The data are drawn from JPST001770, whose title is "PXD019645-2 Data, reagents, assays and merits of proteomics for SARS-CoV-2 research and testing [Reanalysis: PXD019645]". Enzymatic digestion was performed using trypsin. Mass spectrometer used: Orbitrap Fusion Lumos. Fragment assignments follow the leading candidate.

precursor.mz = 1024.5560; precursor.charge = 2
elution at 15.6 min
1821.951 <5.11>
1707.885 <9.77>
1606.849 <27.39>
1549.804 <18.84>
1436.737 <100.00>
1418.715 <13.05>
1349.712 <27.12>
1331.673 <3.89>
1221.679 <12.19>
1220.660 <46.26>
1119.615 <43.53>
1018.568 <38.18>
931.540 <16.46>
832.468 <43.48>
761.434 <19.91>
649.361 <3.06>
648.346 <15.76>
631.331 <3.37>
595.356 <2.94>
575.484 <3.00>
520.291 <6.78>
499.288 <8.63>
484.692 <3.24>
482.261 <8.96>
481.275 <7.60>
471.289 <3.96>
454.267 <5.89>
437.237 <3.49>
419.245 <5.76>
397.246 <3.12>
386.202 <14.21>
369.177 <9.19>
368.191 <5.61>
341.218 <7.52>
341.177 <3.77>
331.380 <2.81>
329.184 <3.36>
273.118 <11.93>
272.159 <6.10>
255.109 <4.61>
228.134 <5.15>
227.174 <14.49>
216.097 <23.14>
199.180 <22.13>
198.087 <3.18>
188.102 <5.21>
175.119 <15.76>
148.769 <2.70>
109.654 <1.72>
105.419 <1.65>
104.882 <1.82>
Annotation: 175.119 y1, 419.245 y3, 520.291 y4, 648.346 y5, 761.434 y6, 832.468 y7, 931.540 y8, 1018.568 y9, 1119.615 y10, 1220.660 y11, 1349.712 y12, 1436.737 y13, 1549.804 y14, 1606.849 y15, 1707.885 y16, 1821.951 y17, 227.174 b2, 341.218 b3, 499.288 b5, 631.331 y5-NH3, 1331.673 y12-H2O, 1418.715 y13-H2O, 481.275 b5-H2O, 482.261 b5-NH3, 199.180 a2, 471.289 a5, 188.102 int NT-CO, 198.087 int NT-H2O, 216.097 int NT, 228.134 int LN, 255.109 int NTG-H2O, 272.159 int TGL, 273.118 int NTG, 329.184 int LNT, 386.202 int LNTG
Rank 1: ILNTGLSETTSVAIQTMLR
Estimated probability: 99%
Monoisotopic mass: 2047.0983 Da; Mass error: -0.4 ppm; Cleavages seen: 16 of 18; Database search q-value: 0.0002; Measured neutral mass: 2047.097 Da; Order not fixed by the main ion series: M17-L18